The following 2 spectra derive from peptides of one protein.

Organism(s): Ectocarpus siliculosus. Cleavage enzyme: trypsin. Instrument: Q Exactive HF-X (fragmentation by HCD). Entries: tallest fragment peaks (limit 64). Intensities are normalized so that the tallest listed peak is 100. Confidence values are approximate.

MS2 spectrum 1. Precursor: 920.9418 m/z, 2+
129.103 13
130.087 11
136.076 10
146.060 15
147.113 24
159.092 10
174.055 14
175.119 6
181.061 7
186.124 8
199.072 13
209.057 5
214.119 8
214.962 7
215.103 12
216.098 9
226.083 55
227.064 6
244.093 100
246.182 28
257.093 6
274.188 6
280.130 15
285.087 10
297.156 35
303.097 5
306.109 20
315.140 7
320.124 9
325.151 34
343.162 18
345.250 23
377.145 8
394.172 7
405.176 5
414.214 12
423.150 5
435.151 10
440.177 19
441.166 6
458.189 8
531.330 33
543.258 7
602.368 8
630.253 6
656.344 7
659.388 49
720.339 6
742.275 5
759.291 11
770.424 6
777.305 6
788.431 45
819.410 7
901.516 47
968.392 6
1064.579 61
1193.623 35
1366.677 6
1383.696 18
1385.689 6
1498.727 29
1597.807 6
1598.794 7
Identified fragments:
129.103  y1-H2O
130.087  y1-NH3
136.076  imm. Y
147.113  y1
159.092  imm. W
186.124  NV-CO internal
214.119  NV internal
215.103  VD internal
216.098  a2
226.083  b2-H2O
227.064  b2-NH3
244.093  b2
246.182  y2
306.109  DW[+3.9949] internal
320.124  W[+3.9949]E internal
325.151  b3-H2O
343.162  b3
345.250  y3
405.176  VDW[+3.9949] internal
414.214  GAWV internal
435.151  DW[+3.9949]E internal
440.177  b4-H2O
441.166  b4-NH3
458.189  b4
531.330  y4
602.368  y5
630.253  b5-H2O
659.388  y6
759.291  b6-H2O
770.424  y7-H2O
777.305  b6
788.431  y7
901.516  y8
1064.579  y9
1193.623  y10
1366.677  y11-NH3
1383.696  y11
1498.727  y12
Candidate sequences:
- ENVDW[+3.9949]EYLEGAWVVK, 0.90

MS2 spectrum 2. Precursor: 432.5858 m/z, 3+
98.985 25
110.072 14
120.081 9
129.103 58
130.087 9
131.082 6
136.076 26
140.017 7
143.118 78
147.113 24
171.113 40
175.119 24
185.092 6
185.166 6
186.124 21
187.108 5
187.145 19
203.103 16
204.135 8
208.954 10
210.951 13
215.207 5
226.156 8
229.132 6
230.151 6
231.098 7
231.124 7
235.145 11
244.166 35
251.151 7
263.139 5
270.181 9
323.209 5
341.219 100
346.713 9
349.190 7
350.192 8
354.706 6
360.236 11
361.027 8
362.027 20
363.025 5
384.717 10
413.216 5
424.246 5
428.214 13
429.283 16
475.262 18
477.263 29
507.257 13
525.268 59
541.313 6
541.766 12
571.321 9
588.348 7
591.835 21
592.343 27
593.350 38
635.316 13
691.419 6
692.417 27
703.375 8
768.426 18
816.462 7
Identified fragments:
110.072  imm. H
129.103  y1-H2O
130.087  y1-NH3
147.113  y1
187.145  a2
354.706  b6(2+)
360.236  y3
475.262  y4
477.263  y8(2+)
541.313  y9(2+)
571.321  y5-NH3
588.348  y5
591.835  y10(2+)
703.375  y6
816.462  y7
Candidate sequences:
- ITKHLDLN[+0.9840]GRK, 0.95

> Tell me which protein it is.
Adhesin domain-containing protein (Esi_0024_0144, D8LJ91).

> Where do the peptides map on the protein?
ITKHLDLNGRK (160-170), ENVDWEYLEGAWVVK (256-270).

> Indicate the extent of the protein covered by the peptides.
The sequence coverage is 26 of 292 residues, equal to 9%.